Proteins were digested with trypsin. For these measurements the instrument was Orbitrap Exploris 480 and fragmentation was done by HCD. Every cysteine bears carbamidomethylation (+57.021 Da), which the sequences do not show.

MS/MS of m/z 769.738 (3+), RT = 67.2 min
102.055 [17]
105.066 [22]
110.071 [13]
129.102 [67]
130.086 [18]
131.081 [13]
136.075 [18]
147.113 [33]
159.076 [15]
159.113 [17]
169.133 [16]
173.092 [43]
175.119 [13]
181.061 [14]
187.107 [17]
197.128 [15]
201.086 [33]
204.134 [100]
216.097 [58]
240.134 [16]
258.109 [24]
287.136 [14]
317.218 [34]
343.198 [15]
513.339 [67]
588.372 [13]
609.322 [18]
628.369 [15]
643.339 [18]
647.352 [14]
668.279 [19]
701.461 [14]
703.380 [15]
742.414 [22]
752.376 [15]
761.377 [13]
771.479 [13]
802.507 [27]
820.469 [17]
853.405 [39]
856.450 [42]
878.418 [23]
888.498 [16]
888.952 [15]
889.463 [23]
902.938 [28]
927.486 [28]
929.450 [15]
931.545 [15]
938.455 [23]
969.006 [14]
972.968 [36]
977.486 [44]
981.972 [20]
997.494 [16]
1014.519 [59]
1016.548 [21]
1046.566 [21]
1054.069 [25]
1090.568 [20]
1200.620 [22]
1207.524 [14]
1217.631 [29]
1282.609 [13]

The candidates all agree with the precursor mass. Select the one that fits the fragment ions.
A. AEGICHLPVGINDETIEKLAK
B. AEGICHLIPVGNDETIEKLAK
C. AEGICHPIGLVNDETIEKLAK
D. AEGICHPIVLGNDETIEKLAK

D, namely AEGICHPIVLGNDETIEKLAK.

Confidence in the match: 0.99
Peak labels: 147.11 y1 | 588.37 y5 | 701.46 y6 | 802.51 y7 | 931.55 y8 | 1046.57 y9 | 1217.63 y11 | 609.32 y11 2+ | 820.47 y15 2+ | 969.01 y17 2+ | 1054.07 y19 2+ | 201.09 b2 | 258.11 b3 | 668.28 b6 | 878.42 b8 | 977.49 b9 | 1090.57 b10 | 129.10 y1-H2O | 130.09 y1-NH3 | 1200.62 y11-NH3 | 1016.55 y18-H2O 2+ | 173.09 a2 | 102.06 immonium E | 110.07 immonium H
Another precursor seems to contribute: SQAEKVGDNYDKIEQVASVSANNDPVIGK/4 at m/z 769.63, with 204.13 y2 | 216.10 b2 | 287.14 b3 | 317.22 y3 | 513.34 y5 | 628.37 y6 | 643.34 b6 | 856.45 y8 | 927.49 y9 | 1014.52 y10 | 1207.52 b11